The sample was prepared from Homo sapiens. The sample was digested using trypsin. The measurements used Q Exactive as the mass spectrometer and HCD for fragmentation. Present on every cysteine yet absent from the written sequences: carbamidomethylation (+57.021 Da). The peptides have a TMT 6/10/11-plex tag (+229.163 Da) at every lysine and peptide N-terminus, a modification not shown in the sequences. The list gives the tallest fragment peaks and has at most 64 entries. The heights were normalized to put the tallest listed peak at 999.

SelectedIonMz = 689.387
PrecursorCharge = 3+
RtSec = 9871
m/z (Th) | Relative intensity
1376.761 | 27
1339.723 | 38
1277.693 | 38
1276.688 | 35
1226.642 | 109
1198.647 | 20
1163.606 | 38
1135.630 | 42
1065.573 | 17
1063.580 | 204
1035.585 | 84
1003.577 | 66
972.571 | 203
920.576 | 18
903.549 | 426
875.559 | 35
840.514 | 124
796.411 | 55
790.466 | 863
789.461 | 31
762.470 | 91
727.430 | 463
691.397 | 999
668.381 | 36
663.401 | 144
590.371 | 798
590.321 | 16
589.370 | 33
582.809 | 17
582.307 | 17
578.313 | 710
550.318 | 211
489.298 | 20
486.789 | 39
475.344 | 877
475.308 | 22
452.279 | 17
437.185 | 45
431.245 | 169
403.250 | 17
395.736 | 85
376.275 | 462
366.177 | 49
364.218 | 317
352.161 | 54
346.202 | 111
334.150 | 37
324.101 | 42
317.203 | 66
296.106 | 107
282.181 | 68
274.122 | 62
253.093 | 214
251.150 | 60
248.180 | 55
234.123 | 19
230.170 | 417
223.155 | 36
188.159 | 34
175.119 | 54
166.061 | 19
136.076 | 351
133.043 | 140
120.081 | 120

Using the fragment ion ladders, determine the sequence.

Neutral mass 2065.139 Da (precursor m/z 689.387, 3+).

Here is the y series, read from the C-terminus and starting from water plus a proton (19.018):
y1 376.275: +357.257 = K(+229.16)
y2 475.344: +99.069 = V
y3 590.371: +115.027 = D
y4 727.430: +137.059 = H
y5 840.514: +113.084 = L/I
y6 1003.577: +163.063 = Y
y7 1163.606: +160.029 = C(+57.02)
y8 1276.688: +113.082 = L/I
What is left from the last y ion to MH+: 789.46 = a gap, left open

b series, N-terminal residue first, counted from a proton (1.007):
b1 317.203: +316.196 = S with the terminal +229.16
b2 431.245: +114.042 = N
b3 578.313: +147.068 = F
b4 691.397: +113.084 = L/I
b5 790.466: +99.069 = V
b6 903.549: +113.083 = L/I
b7 1063.580: +160.031 = C(+57.02)
b8 1226.642: +163.062 = Y
b9 1339.723: +113.081 = L/I

This spectrum was matched to SNFLVLCYLHDVK, which has a computed mass of 2065.144 Da. These steps cannot tell L from I.

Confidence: 99%
Marked peaks:
imm. F 120.081
imm. C(cam) 133.043
imm. Y 136.076
int. LH-CO 223.155
whole tag 230.170
int. LH 251.150
int. HD 253.093
int. LC 274.122
int. CY-CO 296.106
b1 317.203
int. CY 324.101
int. HDV 352.161
y4(2+) 364.218
int. LHD 366.177
y1 376.275
a2 403.250
b2 431.245
int. LCY 437.185
y2 475.344
a3 550.318
b3 578.313
y7(2+) 582.307
y7(2+) iso1 582.809
y3 590.371
a4 663.401
b4 691.397
y4 727.430
a5 762.470
b5 790.466
b11(2+) 796.411
y5 840.514
a6 875.559
b6 903.549
y6 1003.577
a7 1035.585
b7 1063.580
y7 1163.606
a8 1198.647
b8 1226.642
y8 1276.688
y8 iso1 1277.693
b9 1339.723